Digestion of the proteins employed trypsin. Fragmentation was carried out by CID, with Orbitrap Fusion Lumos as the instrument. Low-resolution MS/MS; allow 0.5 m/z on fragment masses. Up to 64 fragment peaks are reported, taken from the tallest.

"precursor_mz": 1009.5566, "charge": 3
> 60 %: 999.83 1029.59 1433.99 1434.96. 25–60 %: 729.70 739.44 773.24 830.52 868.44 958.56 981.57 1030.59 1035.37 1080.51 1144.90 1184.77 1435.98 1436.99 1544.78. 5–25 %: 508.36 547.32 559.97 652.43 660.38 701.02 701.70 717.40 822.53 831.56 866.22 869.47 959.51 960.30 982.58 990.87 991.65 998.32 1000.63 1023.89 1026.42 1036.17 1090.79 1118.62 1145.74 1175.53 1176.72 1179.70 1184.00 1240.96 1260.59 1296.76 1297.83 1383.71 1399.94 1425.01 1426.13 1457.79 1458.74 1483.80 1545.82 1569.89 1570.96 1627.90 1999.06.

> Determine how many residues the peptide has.
Length: 26 residues.

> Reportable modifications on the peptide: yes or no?
Yes, record a TMTpro tag on the N-terminus and a TMTpro tag on K26.

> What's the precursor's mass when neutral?
3025.648 Da [(m/z − 1.00728) × 3].

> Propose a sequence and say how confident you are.
(+304.21)-GGQIGLQAPGLSVSGPQGHLESGSGK(+304.21) (secure)

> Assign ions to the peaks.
[(508.36, "y2+"), (652.43, "y4+"), (739.44, "y5+"), (868.44, "y6+"), (981.57, "y7+"), (1118.62, "y8+"), (559.97, "y8++"), (1175.53, "y9+"), (701.02, "y11++"), (1457.79, "y12+"), (729.70, "y12++"), (1544.78, "y13+"), (773.24, "y13++"), (822.53, "y14++"), (866.22, "y15++"), (999.83, "y18++"), (1035.37, "y19++"), (1184.00, "y22++"), (1240.96, "y23++"), (547.32, "b3+"), (660.38, "b4+"), (717.40, "b5+"), (830.52, "b6+"), (958.56, "b7+"), (1029.59, "b8+"), (1296.76, "b11+"), (1569.89, "b14+"), (1023.89, "b19++"), (1080.51, "b20++"), (1144.90, "b21++"), (1260.59, "b24++"), (1383.71, "b12+ or y11-NH3+"), (831.56, "b6+ 13C"), (869.47, "y6+ 13C"), (959.51, "b7+ 13C"), (982.58, "y7+ 13C"), (1030.59, "b8+ 13C"), (1176.72, "y9+ 13C"), (1458.74, "y12+ 13C"), (1545.82, "y13+ 13C"), (1570.96, "b14+ 13C")]